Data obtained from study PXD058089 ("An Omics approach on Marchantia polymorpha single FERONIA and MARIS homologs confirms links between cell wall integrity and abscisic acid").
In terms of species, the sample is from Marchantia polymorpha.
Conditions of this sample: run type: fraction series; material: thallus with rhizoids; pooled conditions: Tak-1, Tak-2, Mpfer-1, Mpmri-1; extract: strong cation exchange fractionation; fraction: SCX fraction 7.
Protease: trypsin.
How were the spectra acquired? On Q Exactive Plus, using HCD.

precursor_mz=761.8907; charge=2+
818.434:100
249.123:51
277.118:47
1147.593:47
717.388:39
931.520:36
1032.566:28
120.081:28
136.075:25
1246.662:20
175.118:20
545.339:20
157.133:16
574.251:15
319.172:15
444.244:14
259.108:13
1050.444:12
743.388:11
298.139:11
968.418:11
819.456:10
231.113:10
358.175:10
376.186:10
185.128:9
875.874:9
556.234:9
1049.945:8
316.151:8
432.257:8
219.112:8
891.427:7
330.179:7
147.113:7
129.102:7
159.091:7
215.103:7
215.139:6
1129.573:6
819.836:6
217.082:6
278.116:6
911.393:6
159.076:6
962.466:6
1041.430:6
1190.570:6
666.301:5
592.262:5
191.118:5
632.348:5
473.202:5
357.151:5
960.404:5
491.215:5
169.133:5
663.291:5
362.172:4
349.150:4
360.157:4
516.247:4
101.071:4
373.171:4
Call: EFVDTITGDLLGSR
Match confidence: 99%
Mods: none; Molecular formula: C66H107N17O24; Bonds covered: 10 of 13; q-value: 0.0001; Stretches of unproven order: E1-F2, G8-D9, G12-S13
Fragment matches: 120.081 (imm F), 159.076 (TG internal), 175.118 (y1), 215.103 (VD internal), 215.139 (TI internal), 217.082 (DT internal), 249.123 (a2), 259.108 (b2-H2O), 277.118 (b2), 298.139 (VDT-H2O internal), 316.151 (VDT internal), 319.172 (y3), 358.175 (b3-H2O), 362.172 (FVD internal), 376.186 (b3), 432.257 (y4), 473.202 (b4-H2O), 491.215 (b4), 545.339 (y5), 574.251 (b5-H2O), 592.262 (b5), 717.388 (y7), 818.434 (y8), 931.520 (y9), 1032.566 (y10), 1129.573 (y11-H2O), 1147.593 (y11), 1246.662 (y12)